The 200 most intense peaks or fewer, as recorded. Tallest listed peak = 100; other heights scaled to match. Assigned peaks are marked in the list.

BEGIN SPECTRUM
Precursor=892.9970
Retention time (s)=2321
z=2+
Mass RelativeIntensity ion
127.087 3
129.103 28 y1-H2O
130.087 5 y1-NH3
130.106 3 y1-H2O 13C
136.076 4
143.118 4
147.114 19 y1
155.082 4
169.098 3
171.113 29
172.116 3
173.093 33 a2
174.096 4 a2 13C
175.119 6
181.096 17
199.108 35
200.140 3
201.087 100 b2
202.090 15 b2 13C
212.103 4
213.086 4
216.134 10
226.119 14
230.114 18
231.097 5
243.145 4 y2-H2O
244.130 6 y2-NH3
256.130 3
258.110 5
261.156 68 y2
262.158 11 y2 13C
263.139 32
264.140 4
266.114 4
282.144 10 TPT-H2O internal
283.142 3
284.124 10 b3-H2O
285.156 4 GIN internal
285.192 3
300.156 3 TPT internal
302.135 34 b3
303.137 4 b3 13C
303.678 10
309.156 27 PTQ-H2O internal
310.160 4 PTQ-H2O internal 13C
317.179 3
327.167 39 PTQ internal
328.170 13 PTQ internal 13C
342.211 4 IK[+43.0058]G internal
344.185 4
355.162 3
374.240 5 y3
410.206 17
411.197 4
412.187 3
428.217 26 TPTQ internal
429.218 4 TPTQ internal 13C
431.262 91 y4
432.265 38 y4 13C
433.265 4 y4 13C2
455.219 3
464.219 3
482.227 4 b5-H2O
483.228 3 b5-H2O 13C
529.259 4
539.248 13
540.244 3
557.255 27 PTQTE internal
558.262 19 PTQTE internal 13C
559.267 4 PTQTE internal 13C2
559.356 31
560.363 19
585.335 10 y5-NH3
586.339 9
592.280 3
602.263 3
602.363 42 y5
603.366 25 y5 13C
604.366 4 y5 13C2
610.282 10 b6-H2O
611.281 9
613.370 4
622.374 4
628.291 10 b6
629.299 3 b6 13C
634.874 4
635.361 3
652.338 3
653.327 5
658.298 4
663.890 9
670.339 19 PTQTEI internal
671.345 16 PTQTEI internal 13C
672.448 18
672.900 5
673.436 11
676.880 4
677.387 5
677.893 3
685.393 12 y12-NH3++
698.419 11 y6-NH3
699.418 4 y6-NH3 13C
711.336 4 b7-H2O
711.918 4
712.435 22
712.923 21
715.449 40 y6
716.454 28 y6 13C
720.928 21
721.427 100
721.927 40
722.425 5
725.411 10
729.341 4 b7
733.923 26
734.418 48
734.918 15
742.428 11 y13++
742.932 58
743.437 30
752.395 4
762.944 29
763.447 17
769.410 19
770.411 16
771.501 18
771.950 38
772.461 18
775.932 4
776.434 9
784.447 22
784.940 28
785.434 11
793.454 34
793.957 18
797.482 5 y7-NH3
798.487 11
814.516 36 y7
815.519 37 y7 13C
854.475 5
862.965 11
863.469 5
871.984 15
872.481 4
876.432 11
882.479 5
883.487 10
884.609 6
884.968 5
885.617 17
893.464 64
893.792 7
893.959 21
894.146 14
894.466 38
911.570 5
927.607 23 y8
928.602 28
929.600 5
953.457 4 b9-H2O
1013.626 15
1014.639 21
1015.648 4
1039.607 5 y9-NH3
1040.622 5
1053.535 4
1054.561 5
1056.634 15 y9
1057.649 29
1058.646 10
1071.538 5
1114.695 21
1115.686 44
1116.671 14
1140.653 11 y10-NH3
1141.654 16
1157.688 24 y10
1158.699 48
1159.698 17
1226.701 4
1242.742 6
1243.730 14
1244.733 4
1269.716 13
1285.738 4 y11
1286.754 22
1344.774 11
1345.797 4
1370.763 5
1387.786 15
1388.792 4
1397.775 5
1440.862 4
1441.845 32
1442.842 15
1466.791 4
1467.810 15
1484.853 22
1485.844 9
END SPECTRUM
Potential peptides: {"AETPTQTEIVIK[+43.0058]GINK": "90%"}
Modified residues: carbamylation on K12; Explained intensity: 37%; Bonds covered: 13 of 15; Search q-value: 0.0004; Observed mass: 1783.979 Da; Residues the ladder does not order: A1-E2, P4-T5

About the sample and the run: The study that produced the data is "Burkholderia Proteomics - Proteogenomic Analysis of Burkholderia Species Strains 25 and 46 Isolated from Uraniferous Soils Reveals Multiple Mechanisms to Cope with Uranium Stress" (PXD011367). Taxon: Burkholderia sp. H5.7(2011). Recorded for this sample: strain: SRS-46; genome: SAMN08567954; material: cells; treatment: uranyl nitrate; dose: 1000 µM uranium; time: 1 day; medium: 4 M medium with 0.04% yeast extract. Proteins were cut into peptides with trypsin. The experiment used Q Exactive as its mass spectrometer.